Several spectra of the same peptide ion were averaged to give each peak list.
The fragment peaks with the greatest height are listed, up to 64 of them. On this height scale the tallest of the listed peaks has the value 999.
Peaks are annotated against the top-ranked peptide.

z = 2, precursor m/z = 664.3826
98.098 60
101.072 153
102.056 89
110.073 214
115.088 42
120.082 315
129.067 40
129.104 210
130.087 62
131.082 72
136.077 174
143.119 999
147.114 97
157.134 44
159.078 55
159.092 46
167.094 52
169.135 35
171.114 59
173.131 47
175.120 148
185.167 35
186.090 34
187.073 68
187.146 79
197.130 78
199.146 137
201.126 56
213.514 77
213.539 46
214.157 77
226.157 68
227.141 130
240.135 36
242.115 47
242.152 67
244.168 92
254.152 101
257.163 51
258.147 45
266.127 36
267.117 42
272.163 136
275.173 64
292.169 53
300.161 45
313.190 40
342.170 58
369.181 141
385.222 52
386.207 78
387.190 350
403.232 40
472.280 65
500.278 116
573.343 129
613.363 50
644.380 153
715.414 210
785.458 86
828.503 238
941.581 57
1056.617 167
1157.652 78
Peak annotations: 147.114 [y1+ +K], 275.173 [y2+ +Q], 403.232 [y3+ +Q], 573.343 [y5+ +GL], 644.380 [y6+ +A], 715.414 [y7+ +A], 828.503 [y8+ +L], 941.581 [y9+ +I], 1056.617 [y10+ +D], 1157.652 [y11+ +T], 171.114 [b1+ +(+57.02)-L], 272.163 [b2+ +T], 387.190 [b3+ +D], 500.278 [b4+ +I], 613.363 [b5+ +L], 129.104 [y1-H2O+], 130.087 [y1-NH3+], 257.163 [y2-H2O+], 258.147 [y2-NH3+], 385.222 [y3-H2O+], 386.207 [y3-NH3+], 254.152 [b2-H2O+], 369.181 [b3-H2O+], 143.119 [a1+], 244.168 [a2+], 472.280 [a4+], 129.067 [internal-AG], 214.157 [internal-LQ-CO], 242.152 [internal-LQ], 313.190 [internal-LAAG], 101.072 [Imm-Q]
Top candidate: (+57.02)-LTDILAAGLQQK (99%)
Monoisotopic mass: 1326.7507 Da
Matched intensity: 62%
From protein: Glycine dehydrogenase (decarboxylating) (gcvP, P33195)
Residues: 367-378
Protein's organism: Escherichia coli

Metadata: Species of origin: Escherichia coli. Fragmentation was done with HCD.